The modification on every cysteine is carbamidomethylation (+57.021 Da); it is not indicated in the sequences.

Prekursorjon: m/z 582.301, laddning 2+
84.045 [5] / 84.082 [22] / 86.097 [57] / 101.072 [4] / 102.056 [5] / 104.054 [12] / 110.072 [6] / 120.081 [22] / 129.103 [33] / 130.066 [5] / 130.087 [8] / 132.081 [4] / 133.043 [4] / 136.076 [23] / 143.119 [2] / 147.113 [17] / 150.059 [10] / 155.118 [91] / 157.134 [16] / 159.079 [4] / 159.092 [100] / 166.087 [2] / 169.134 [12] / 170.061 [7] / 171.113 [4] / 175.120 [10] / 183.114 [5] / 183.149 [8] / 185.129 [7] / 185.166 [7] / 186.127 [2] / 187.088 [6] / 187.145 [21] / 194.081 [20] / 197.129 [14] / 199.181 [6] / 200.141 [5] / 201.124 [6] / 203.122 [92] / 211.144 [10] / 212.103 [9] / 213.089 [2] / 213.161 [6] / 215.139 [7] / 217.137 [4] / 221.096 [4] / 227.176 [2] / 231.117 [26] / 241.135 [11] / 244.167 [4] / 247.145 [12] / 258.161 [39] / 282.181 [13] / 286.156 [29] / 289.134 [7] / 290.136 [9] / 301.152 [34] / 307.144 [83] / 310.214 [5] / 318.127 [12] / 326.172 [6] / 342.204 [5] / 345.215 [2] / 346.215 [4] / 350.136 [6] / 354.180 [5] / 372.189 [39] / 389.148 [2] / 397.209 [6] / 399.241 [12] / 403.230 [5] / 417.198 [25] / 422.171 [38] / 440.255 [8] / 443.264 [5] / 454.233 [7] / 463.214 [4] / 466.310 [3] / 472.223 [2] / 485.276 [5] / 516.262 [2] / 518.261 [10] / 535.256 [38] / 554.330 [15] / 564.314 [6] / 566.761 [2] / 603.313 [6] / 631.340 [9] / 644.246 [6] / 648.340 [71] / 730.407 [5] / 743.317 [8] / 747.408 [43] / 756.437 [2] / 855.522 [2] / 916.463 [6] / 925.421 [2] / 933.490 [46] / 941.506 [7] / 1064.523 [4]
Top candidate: VMWVLLDCK (0.99)
Modified residues: only the fixed ones
Intensity explained: 57%
Bonds covered: 8 of 8
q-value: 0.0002
Precursor neutral mass: 1162.587 Da
Ion assignments: 84.082 imm. K-NH3; 86.097 imm. L/I; 104.054 imm. M; 129.103 y1-H2O; 130.087 y1-NH3; 133.043 imm. C(cam); 147.113 y1; 159.092 imm. W; 185.166 VL-CO internal; 199.181 LL-CO internal; 203.122 a2; 213.161 VL internal; 227.176 LL internal; 231.117 b2; 258.161 WV-CO internal; 286.156 WV internal; 289.134 y2-H2O; 307.144 y2; 318.127 MW internal; 342.204 LLD internal; 389.148 LDC internal; 399.241 WVL internal; 417.198 b3; 422.171 y3; 516.262 b4; 535.256 y4; 648.340 y5; 747.408 y6; 916.463 y7-NH3; 933.490 y7; 1064.523 y8

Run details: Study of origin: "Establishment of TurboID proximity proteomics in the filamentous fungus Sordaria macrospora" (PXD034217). Organism(s): Sordaria macrospora. Sample conditions: material: mycelium; medium: Sordaria Westergaard's medium with 50 nM biotin and 40 mg/L arginine; time: 4 days growth; treatment: biotin boost 10 µM, 30 min; extract: biotin affinity purification (Strep-Tactin). The proteins were cleaved with trypsin. Tandem mass spectra were obtained on Q Exactive HF. Processing: isotope clusters collapsed and converted to charge 1; other peaks left as measured.